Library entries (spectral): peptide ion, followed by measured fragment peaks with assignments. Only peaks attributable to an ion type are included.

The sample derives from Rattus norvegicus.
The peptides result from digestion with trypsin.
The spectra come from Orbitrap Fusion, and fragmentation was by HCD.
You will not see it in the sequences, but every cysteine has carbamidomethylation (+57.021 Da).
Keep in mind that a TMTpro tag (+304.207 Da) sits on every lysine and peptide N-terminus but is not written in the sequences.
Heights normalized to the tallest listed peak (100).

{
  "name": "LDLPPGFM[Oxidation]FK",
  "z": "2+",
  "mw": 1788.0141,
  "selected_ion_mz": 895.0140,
  "mzs": [120.08,305.21,390.30,418.30,451.32,523.79,533.33,540.31,572.31,598.39,618.41,646.41,681.42,743.46,828.49,863.02,885.51,982.57,1046.56,1079.62,1143.62,1192.70],
  "intensities": [7,24,13,22,35,5,100,16,8,12,12,45,10,9,4,11,8,14,5,43,11,4],
  "assignment": ["immonium F","intact tag","a1","b1","y1","y6^2","b2","y7-CH4SO^2","y7^2","y2","a3","b3","y3-CH4SO","b4","y4-CH4SO","precursor-CH4SO^2","y5-CH4SO","y6-CH4SO","y6","y7-CH4SO","y7","y8-CH4SO"]
}
Chance of being right: 0.99

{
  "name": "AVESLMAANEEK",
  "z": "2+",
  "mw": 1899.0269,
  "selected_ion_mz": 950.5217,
  "mzs": [305.21,348.26,376.25,447.32,451.32,475.32,576.37,580.36,604.36,663.40,673.38,691.39,709.40,776.48,786.47,804.48,823.45,894.48,907.52,935.52,941.51,965.52,1006.55,1077.59,1096.56,1191.63,1209.65,1296.68,1320.67,1425.72,1449.72,1524.78],
  "intensities": [50,34,100,6,75,55,9,36,42,4,9,66,17,14,18,50,30,27,6,45,4,30,41,20,24,10,5,9,7,13,8,4],
  "assignment": ["intact tag","a1","b1","a2","y1","b2","a3","y2","b3","a4","b4-H2O","b4","y3","a5","b5-H2O","b5","y4","y5","a6","b6","precursor-H2O^2","y6","b7","b8","y7","b9","y8","y9","b10","y10","b11","y11"]
}
Chance of being right: 0.99